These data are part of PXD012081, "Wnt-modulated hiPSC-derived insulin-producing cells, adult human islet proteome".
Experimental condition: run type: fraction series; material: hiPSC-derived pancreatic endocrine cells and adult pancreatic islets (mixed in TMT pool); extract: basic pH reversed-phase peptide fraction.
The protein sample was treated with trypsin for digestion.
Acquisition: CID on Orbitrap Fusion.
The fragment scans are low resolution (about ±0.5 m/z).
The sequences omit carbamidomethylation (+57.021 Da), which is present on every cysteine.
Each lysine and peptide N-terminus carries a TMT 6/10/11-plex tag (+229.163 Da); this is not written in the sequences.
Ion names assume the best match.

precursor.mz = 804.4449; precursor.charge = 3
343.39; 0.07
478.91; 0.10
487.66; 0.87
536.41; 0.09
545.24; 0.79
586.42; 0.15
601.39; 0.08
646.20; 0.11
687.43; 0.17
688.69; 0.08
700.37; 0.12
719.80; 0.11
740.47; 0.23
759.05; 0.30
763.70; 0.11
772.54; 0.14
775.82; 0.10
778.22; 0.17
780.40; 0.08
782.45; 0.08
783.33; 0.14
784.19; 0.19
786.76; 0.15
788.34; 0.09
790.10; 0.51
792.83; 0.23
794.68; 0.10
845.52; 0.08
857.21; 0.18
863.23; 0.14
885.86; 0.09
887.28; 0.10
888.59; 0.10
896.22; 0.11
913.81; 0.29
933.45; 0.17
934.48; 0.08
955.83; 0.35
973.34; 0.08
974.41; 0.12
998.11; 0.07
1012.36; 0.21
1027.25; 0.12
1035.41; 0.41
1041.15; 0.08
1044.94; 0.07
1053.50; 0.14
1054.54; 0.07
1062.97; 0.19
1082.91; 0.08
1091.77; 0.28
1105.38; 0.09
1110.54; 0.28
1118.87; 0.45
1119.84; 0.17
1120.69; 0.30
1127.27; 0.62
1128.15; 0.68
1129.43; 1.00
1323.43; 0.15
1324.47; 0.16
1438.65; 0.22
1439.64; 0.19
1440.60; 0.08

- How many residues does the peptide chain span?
  Its length is 17 residues.

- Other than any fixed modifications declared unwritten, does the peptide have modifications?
  No, none to report.

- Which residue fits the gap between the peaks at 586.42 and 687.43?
  Taking the difference yields 101.01, in agreement with threonine (T), residue mass 101.05.

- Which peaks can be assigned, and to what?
  545.24 is y7++, 646.20 is y9++ +SD, 863.23 is y13++, 913.81 is y14++ +T, 1035.41 is y16++ +NE, 343.39 is b1 +L, 586.42 is b3 +NE, 687.43 is b4 +T, 974.41 is b7 +LSS, 1438.65 is b11, 955.83 is b13++ +NK, 1012.36 is b14++ +I, 1062.97 is b15++ +T, 1118.87 is b16++ +I, 782.45 is b5-H2O, 487.66 is y6++ or b7++, 719.80 is b11++ or y10++, 1439.64 is b11 isotope

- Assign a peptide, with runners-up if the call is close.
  {"LNETLSSFSDDNKITIR": "high, 99%"}

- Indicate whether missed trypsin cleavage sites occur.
  1 missed, following K13.